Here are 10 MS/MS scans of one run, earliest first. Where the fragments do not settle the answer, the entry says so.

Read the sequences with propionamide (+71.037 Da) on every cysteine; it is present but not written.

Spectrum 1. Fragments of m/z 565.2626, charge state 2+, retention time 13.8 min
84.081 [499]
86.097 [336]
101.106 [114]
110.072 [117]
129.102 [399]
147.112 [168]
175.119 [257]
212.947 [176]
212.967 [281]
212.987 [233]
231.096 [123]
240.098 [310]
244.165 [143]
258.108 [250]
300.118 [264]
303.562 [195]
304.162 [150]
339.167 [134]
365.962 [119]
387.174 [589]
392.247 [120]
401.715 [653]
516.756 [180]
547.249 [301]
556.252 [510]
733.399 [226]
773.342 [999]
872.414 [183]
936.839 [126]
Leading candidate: QEVPENEER (highly likely)
Fragment ions: 175.119 y1 | 240.098 b2-H2O | 258.108 b2 | 304.162 y2 | 339.167 b3-H2O | 387.174 y6²⁺ | 547.249 y4 | 556.252 precursor-H2O²⁺ | 773.342 y6 | 872.414 y7

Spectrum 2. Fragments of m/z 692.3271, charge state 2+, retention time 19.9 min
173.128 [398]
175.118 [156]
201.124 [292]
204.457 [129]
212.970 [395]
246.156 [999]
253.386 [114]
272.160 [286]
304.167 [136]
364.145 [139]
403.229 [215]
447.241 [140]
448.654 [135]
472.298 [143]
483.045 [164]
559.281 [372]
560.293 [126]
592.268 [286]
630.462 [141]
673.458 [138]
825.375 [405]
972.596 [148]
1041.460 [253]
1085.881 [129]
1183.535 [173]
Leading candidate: SIAATDHEPTDAR (almost certain)
Fragment ions: 173.128 a2 | 175.118 y1 | 201.124 b2 | 246.156 y2 | 272.160 b3 | 559.281 b6 | 592.268 y11²⁺ | 825.375 b8 | 1041.460 y9 | 1183.535 y11

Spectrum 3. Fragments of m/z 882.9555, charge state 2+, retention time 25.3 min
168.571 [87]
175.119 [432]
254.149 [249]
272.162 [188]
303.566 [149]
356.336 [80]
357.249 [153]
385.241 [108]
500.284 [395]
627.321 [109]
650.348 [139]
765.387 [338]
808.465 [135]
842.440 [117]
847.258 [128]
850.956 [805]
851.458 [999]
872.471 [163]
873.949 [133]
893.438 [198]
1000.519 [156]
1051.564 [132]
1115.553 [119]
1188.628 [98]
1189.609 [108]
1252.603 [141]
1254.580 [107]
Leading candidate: LSAIQHDQPM(ox)KPLDR (almost certain)
Fragment ions: 175.119 y1 | 254.149 b3-H2O | 272.162 b3 | 357.249 a4 | 385.241 b4 | 500.284 y4 | 765.387 b7 | 808.465 y7-CH4SO | 850.956 precursor-CH4SO²⁺ | 851.458 precursor-CH4SO²⁺ iso1 | 872.471 y7 | 873.949 precursor-H2O²⁺ | 893.438 b8 | 1000.519 y8 | 1115.553 y9 | 1252.603 y10

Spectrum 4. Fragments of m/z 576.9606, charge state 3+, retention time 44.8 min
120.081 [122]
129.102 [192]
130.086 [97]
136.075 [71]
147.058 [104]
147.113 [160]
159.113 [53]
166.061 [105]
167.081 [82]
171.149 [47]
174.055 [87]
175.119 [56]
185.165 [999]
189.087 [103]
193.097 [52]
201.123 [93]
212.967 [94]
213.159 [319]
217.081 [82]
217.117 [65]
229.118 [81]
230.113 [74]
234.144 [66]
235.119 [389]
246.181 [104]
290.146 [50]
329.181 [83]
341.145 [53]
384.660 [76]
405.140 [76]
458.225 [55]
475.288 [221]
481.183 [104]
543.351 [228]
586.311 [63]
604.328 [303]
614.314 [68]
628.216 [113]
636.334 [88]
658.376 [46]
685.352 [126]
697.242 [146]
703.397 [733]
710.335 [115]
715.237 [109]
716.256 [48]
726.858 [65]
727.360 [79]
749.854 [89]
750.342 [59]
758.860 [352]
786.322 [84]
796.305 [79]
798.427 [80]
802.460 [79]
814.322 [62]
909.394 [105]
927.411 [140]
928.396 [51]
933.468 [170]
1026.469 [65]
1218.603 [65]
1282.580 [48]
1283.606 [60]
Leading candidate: LVPHMDM(ox)SVVETQVK (about even); alternatively LVPHM(ox)DMSVVETQVK (about even)
The fragments leave the site open.
Fragment ions (best match): 129.102 y1-H2O | 130.086 y1-NH3 | 147.113 y1 | 185.165 a2 | 201.123 VE-CO internal | 213.159 b2 | 229.118 VE internal | 230.113 TQ internal | 235.119 PH internal | 246.181 y2 | 458.225 VETQ internal | 475.288 y4 | 481.183 PHMD internal | 586.311 y5-H2O | 604.328 y5 | 628.216 PHMDM(ox) internal | 703.397 y6 | 710.335 y12²⁺ | 726.858 y13-CH4SO²⁺ | 727.360 y13-CH4SO²⁺ iso1 | 749.854 y13-H2O²⁺ | 750.342 y13-NH3²⁺ | 758.860 y13²⁺ | 802.460 y7 | 909.394 b8-H2O | 927.411 b8 | 1026.469 b9 | 1218.603 y11-CH4SO
Looks chimeric with: AKEVGEALCTDPLVSK, charge 3, m/z 577.64; its peaks: 234.144 y2 | 329.181 b3 | 543.351 y5 | 614.314 b6 | 658.376 y6 | 685.352 b7 | 933.468 y8

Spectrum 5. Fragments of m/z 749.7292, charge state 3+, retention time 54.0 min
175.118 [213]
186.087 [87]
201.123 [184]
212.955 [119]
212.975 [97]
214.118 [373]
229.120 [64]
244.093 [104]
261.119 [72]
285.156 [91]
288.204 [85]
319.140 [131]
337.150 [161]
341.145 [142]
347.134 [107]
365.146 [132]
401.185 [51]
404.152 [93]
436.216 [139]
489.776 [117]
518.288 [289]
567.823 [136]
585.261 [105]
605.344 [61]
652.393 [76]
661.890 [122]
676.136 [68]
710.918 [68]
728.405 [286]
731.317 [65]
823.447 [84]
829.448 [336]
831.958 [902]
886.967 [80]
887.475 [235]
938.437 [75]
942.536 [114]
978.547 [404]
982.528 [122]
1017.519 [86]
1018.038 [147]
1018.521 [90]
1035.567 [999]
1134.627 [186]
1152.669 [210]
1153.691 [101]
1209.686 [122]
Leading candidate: VNAGDQPGADLGPLITPQAKER (highly likely)
Fragment ions: 175.118 y1 | 186.087 NA internal | 214.118 b2 | 244.093 DQ internal | 285.156 b3 | 341.145 DQP internal | 585.261 b6 | 605.344 y11²⁺ | 661.890 y12²⁺ | 728.405 y6 | 823.447 y16-NH3²⁺ | 829.448 y7 | 831.958 y16²⁺ | 887.475 y17-NH3²⁺ | 942.536 y8 | 1017.519 y20²⁺ | 1152.669 y10 | 1209.686 y11

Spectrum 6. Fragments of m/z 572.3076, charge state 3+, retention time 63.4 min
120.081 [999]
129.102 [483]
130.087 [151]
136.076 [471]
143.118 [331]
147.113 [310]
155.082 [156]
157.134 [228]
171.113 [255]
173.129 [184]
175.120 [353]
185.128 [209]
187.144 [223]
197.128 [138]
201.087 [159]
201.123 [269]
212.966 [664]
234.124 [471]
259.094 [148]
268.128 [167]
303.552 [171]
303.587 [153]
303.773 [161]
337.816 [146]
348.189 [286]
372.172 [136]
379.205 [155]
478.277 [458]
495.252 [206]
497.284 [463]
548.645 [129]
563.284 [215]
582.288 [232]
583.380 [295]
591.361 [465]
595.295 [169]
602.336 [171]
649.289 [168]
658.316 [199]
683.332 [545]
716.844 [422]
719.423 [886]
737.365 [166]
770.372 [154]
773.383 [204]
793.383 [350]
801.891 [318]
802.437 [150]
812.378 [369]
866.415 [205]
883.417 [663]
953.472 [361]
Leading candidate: VHGLALQIAETSFSNK (almost certain)
Fragment ions: 120.081 imm F | 129.102 y1-H2O | 130.087 y1-NH3 | 147.113 y1 | 348.189 y3 | 478.277 b5 | 495.252 y4 | 582.288 y5 | 591.361 b6 | 683.332 y6 | 719.423 b7 | 812.378 y7 | 883.417 y8

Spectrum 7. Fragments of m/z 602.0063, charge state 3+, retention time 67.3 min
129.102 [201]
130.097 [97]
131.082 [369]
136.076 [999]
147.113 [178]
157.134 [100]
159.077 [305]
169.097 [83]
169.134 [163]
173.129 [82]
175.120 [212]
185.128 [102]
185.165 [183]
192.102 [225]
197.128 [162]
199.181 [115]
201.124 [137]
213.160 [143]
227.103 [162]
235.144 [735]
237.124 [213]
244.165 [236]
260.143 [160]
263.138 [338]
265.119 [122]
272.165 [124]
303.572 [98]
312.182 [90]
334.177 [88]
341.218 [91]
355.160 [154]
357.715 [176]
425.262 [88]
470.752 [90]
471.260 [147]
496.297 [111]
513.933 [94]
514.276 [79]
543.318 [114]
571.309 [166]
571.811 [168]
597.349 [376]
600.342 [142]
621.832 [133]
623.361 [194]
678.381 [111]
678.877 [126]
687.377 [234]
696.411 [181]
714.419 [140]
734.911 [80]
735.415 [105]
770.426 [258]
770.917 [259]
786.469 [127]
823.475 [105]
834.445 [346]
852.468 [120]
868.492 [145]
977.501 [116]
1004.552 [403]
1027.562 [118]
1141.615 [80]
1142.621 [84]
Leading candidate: SAAAIHPSLEIPM(ox)LIPK (highly likely)
Fragment ions: 129.102 y1-H2O | 131.082 a2 | 147.113 y1 | 159.077 b2 | 244.165 y2 | 357.715 y6²⁺ | 600.342 y5-NH3 | 687.377 y12-NH3²⁺ | 714.419 y6 | 823.475 y15²⁺ | 977.501 b10
Looks chimeric with: YTPEQVAM(ox)ATVTALHR, charge 3, m/z 601.97; its peaks: 175.120 y1 | 265.119 b2 | 425.262 y3 | 496.297 y4 | 597.349 y5 | 696.411 y6

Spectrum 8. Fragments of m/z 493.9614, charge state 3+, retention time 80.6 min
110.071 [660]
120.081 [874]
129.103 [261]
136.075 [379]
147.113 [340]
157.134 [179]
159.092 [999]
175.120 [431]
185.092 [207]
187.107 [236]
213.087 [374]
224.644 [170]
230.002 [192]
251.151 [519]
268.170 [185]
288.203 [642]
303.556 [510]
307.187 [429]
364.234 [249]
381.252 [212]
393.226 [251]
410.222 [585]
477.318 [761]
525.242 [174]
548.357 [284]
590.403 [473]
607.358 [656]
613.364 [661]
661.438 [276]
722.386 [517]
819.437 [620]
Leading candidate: HLLLLAPDLTFAR (almost certain)
Fragment ions: 110.071 imm H | 120.081 imm F | 175.120 y1 | 185.092 PD-CO internal | 213.087 PD internal | 251.151 b2 | 364.234 b3 | 393.226 y3 | 410.222 y7²⁺ | 477.318 b4 | 590.403 b5 | 607.358 y5 | 661.438 b6 | 722.386 y6 | 819.437 y7

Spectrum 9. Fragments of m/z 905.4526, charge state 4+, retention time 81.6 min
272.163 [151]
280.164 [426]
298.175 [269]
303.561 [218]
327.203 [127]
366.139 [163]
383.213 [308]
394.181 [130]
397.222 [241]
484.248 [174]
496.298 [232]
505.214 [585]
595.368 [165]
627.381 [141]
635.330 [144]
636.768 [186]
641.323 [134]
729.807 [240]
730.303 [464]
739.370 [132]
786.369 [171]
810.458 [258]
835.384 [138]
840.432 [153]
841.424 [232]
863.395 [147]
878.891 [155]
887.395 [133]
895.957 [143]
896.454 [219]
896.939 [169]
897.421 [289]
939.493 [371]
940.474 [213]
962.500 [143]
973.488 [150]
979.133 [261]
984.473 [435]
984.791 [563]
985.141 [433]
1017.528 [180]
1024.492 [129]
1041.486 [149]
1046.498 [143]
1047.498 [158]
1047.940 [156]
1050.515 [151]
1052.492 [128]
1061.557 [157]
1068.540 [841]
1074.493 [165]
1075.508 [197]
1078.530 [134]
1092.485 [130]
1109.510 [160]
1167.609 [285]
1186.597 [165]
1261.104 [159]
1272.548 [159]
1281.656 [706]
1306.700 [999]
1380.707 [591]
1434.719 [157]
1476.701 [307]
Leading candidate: IASPLWPGNYPHNSNYQWIVNVEESQVIHAR (highly likely)
Fragment ions: 272.163 b3 | 280.164 SPL-H2O internal | 298.175 SPL internal | 327.203 IVN internal | 383.213 y3 | 397.222 y7-NH3²⁺ | 496.298 y4 | 595.368 y5 | 641.323 y11²⁺ | 810.458 y7 | 840.432 y14²⁺ | 895.957 y15-NH3²⁺ | 896.454 y15-NH3²⁺ iso1 | 897.421 b16-H2O²⁺ | 939.493 y8 | 984.473 y25³⁺ | 1046.498 y26³⁺ | 1050.515 y9-H2O | 1068.540 y9 | 1167.609 y10 | 1281.656 y11 | 1380.707 y12

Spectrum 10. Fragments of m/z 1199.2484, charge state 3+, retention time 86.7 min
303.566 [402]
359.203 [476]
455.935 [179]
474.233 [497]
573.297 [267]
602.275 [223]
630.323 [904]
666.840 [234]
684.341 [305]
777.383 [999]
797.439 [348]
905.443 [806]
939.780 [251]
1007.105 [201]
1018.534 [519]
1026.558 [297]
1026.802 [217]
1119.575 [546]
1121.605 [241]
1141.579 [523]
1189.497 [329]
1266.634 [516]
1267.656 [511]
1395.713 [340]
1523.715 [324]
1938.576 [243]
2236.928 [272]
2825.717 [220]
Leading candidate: LELAEQLTQDPELFDQMAQEFTLQFGVDRPS (highly likely)
Fragment ions: 359.203 y3 | 474.233 y4 | 573.297 y5 | 630.323 y6 | 777.383 y7 | 797.439 b7 | 905.443 y8 | 1018.534 y9 | 1026.558 b9 | 1119.575 y10 | 1141.579 b10 | 1266.634 y11 | 1395.713 y12

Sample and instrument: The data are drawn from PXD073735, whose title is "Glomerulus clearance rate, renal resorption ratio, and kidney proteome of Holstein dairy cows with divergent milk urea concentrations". The sample was taken from Bos taurus. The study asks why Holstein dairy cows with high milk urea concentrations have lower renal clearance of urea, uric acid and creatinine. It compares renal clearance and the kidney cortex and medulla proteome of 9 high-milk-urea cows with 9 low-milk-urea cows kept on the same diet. Sample conditions: strain: German Holstein; material: kidney cortex and medulla; medium: total mixed ration, 15% crude protein. Cleavage enzyme: trypsin. Note that the instrument was Q Exactive HF.